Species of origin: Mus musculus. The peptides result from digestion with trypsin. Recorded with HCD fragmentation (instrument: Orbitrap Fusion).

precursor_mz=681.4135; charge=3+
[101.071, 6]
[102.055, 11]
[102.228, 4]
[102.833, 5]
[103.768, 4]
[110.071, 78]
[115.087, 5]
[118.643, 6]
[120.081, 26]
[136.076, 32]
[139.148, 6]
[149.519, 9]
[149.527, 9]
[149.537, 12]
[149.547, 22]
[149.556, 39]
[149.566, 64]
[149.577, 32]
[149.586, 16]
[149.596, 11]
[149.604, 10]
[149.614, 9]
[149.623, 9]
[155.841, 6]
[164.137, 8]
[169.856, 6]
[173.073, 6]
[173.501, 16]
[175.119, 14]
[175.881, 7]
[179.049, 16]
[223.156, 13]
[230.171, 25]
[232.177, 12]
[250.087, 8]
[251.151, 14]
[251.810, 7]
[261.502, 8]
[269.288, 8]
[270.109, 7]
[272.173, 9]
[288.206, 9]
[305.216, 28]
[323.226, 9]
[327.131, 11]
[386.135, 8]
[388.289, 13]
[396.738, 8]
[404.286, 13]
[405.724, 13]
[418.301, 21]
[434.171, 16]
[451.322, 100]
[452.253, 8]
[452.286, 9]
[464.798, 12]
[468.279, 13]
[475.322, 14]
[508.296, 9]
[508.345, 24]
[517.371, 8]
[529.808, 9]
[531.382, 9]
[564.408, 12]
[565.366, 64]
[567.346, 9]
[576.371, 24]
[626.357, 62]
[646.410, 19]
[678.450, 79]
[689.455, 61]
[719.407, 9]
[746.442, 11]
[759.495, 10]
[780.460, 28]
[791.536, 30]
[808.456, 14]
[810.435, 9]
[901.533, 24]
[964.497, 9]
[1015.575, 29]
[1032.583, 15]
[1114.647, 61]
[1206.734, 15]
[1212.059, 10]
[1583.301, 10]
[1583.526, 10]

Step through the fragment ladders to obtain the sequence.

Charge 3+ and m/z 681.4135 put the neutral mass of the precursor at 2041.219 Da.

Here is the y series, read from the C-terminus and starting from water plus a proton (19.018):
y1 451.322: +432.304 = K(+304.21)
y2 508.345: +57.023 = G
y3 565.366: +57.021 = G
y4 678.450: +113.084 = L/I
y5 791.536: +113.086 = L/I
MH+ exceeds the last y ion by 1250.69, corresponding to a gap (residues unknown)

The b-ion series, read from the N-terminus, with a start of 1.007 (one proton):
b2 475.322: +474.315 = possibly A + V, or G + L/I, after taking off the terminal +304.21
b3 576.371: +101.049 = T
b4 689.455: +113.084 = L/I
b6 901.533: +212.078 = possibly D + P
b 1015.575: +114.042 = maybe N, or G + G
b 1114.647: +99.072 = V

The complement of y 791.536 lies 137.05 from b 1114.647: H

From these steps alone: (474.315 Da)TL(212.078 Da)(114.042 Da)VHLLGGK(+304.21). L stands for leucine or isoleucine, which have the same mass.

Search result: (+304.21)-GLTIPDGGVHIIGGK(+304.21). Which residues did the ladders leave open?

(+304.21)-GL weighs 474.313, for the gap of 474.315.
PD weighs 212.080, for the gap of 212.078.
GG weighs 114.043, for the gap of 114.042.
Total: 2041.218 Da calculated, 2041.219 Da from the precursor.

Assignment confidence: 98%
Identified fragments: y1+ 451.322, y2+ 508.345, y3+ 565.366, y4+ 678.450, y5+ 791.536, y6++ 464.798, b2+ 475.322, b3+ 576.371, b4+ 689.455, b6+ 901.533, b8+ 1015.575, b9+ 1114.647, b10++ 626.357, internal-HI-CO 223.156, internal-HI 251.151, internal-PDG 270.109, internal-PDGG 327.131, Imm-H 110.071, cleaved tag 305.216